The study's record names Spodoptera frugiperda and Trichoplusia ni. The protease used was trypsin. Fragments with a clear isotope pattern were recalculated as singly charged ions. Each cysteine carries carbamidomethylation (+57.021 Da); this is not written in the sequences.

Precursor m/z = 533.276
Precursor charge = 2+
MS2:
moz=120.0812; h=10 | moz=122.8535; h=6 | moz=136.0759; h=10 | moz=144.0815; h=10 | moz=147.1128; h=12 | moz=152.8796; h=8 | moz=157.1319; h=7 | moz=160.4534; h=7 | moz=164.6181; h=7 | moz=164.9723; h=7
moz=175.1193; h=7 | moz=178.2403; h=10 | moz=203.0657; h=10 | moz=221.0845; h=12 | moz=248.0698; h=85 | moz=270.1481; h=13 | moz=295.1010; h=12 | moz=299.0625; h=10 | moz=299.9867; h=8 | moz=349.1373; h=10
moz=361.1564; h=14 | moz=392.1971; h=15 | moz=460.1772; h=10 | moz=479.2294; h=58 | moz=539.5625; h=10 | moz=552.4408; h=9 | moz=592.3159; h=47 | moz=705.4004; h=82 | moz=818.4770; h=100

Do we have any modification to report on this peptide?
No reportable modification.

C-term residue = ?
The residue is lysine (K).

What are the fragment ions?
mz,ion
147.1128,y1
392.1971,y4
479.2294,y5
592.3159,y6
705.4004,y7
818.4770,y8
248.0698,b2
361.1564,b3

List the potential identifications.
SCILLSMGGK, very high

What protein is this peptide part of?
Integrator complex subunit 11 (LOC118267637, A0A2H1VFQ1, Spodoptera frugiperda), residues 18 to 27; number of other genes with the same peptide: 1.

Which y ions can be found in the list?
y1, y4, y5, y6, y7 and y8.

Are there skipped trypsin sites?
No missed cleavages.